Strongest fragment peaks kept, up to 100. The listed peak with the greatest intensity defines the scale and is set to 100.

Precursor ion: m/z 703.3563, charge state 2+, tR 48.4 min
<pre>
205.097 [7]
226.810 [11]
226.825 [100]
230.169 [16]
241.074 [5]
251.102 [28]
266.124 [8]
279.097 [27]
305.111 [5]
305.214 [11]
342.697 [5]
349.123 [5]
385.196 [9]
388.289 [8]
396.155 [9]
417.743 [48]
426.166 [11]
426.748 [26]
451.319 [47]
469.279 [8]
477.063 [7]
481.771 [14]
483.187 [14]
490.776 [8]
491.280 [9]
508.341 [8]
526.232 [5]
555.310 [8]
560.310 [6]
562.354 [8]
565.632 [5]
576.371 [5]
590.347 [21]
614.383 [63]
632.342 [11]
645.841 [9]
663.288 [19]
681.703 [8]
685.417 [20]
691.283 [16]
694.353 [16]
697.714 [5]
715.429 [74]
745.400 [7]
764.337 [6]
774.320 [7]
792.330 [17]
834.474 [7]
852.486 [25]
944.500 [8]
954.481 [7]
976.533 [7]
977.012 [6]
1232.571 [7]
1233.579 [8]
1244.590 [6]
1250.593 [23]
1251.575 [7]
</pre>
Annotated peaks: 451.319 is y1; 614.383 is y2; 715.429 is y3; 852.486 is y4; 426.748 is y4 2+; 490.776 is y6 2+; 645.841 is y8 2+; 279.097 is b2; 426.166 is b3; 483.187 is b4; 691.283 is b6; 792.330 is b7; 834.474 is y4-H2O; 417.743 is y4-H2O 2+; 481.771 is y6-H2O 2+; 555.310 is y7-H2O 2+; 774.320 is b7-H2O; 251.102 is a2; 663.288 is a6; 764.337 is a7; 694.353 is prec-H2O 2+; 205.097 is internal-FG; 266.124 is internal-GAH; 305.214 is whole tag; 491.280 is y6 2+ M+1
Top candidate: DYFGAHTYK(tmtpro), 99%
Modifications: a TMTpro tag on K9; Calculated mass: 1404.6999 Da; Error: -1.3 ppm

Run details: The protein sample was treated with trypsin for digestion. Spectra from Orbitrap Fusion Lumos.